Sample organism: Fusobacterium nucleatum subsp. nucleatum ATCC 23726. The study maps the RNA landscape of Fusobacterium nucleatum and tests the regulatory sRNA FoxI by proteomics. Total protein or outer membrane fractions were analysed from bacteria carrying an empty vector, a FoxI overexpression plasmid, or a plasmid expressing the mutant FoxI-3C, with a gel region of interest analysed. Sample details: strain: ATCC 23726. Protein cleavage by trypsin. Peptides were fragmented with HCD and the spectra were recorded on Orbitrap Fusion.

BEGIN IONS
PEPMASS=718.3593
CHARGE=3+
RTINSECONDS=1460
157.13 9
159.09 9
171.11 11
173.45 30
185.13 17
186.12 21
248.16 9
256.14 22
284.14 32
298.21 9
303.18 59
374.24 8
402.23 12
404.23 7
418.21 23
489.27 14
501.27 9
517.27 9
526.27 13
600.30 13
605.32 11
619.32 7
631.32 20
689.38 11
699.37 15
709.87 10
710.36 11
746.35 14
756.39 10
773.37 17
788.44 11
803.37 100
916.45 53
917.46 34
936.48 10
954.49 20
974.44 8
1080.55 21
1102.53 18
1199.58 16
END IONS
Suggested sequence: TPKKEDPASPWLGDNVN[Deamidated]AGR (confidence 99%)
Modifications: deamidation on N17 | Chemical formula: C93H145N27O32 | Calculated mass: 2152.0549 Da | Matched intensity: 60% | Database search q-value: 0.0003 | From protein: Major outer membrane protein (HMPREF0397_1003, D5RCR8) | Location: 74-93 | Taxon: Fusobacterium nucleatum | Observed mass: 2152.056 Da
Identified fragments: y8 = 803.37, y3 = 303.18, y9 = 916.45, internal-PW = 284.14, y4 = 418.21, y6 = 631.32, b9 = 954.49, y10 = 1102.53, y11 = 1199.58, b6 = 699.37, y7 = 746.35, y11^2 = 600.30, b10^2 = 526.27, a2 = 171.11, b9-H2O = 936.48, Imm-W = 159.09, y5 = 517.27, internal-KKED = 501.27, b11^2 = 619.32